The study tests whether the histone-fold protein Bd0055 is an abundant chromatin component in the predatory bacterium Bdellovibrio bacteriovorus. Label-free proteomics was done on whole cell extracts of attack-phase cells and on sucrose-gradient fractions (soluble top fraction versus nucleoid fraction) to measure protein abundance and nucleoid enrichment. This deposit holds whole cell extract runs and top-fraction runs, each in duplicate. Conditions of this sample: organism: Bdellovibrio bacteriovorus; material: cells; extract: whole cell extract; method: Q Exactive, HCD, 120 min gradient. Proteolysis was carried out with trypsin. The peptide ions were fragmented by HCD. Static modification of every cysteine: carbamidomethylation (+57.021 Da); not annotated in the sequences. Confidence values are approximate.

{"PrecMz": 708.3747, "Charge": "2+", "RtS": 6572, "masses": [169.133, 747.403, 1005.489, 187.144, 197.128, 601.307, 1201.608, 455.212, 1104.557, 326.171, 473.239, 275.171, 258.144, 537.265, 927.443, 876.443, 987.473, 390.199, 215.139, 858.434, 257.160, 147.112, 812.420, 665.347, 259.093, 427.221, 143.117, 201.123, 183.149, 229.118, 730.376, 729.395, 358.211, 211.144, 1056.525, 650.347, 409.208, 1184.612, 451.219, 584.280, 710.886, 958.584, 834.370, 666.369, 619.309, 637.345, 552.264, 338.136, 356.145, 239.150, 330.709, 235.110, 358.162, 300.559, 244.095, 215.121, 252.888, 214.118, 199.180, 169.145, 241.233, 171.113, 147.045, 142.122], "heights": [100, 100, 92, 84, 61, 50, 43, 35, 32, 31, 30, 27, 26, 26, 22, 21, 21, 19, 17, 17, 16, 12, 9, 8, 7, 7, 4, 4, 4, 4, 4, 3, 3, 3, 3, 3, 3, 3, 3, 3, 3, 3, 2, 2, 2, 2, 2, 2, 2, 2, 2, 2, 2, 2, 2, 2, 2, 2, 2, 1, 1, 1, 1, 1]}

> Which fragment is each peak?
y1 +K at 147.112, y2 +Q at 275.171, y3 +D at 390.199, y4 +F at 537.265, y5 +L at 650.347, y6 +P at 747.403, y7 +E at 876.443, y8 +E at 1005.489, y9 +V at 1104.557, y10 +P at 1201.608, y10(2+) at 601.307, b2 +TL at 215.139, y2-H2O at 257.160, y2-NH3 at 258.144, y6-H2O at 729.395, y6-NH3 at 730.376, y7-H2O at 858.434, y8-H2O at 987.473, b2-H2O at 197.128, a2 at 187.144, int. LP-CO at 183.149, int. VE-CO at 201.123, int. LP at 211.144, int. VE at 229.118, int. EE at 259.093, int. PVE at 326.171, int. EEP-H2O at 338.136, int. EEP at 356.145, int. VEE at 358.162, int. PLF at 358.211, int. PVEE at 455.212, int. PLFD at 473.239, int. PVEEP at 552.264, int. PVEEPL at 665.347

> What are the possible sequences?
TLPVEEPLFDQK
Estimated probability: 0.99